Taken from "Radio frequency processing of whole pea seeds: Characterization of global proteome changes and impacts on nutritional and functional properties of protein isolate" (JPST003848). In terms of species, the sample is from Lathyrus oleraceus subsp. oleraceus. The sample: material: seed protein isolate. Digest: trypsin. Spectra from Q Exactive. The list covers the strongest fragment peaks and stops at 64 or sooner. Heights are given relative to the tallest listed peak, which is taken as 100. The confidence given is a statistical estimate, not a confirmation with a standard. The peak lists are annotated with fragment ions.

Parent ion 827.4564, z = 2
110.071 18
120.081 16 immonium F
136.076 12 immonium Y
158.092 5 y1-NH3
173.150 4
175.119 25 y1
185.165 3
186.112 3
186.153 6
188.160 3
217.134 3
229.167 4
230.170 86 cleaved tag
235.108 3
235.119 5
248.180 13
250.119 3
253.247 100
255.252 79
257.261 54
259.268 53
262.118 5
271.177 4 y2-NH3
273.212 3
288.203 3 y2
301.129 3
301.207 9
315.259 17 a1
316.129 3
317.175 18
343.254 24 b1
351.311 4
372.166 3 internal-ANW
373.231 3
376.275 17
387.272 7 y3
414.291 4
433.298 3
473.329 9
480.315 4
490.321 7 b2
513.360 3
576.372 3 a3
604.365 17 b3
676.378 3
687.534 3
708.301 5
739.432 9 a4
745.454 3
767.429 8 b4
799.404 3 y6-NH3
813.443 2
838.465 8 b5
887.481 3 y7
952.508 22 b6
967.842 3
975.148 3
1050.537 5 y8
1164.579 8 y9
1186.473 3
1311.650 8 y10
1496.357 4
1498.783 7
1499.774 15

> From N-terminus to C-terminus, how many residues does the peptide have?
It has 11 residues.

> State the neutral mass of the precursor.
Computed: 1652.898 Da. Method: (m/z − 1.00728) × 2.

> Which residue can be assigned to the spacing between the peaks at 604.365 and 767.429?
Observed difference: 163.064. Matching residue: tyrosine (Y). Residue mass: 163.063.

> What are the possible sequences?
(+229.16)-LFNYANWEVLR (confidence 99%)

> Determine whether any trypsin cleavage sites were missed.
None were missed.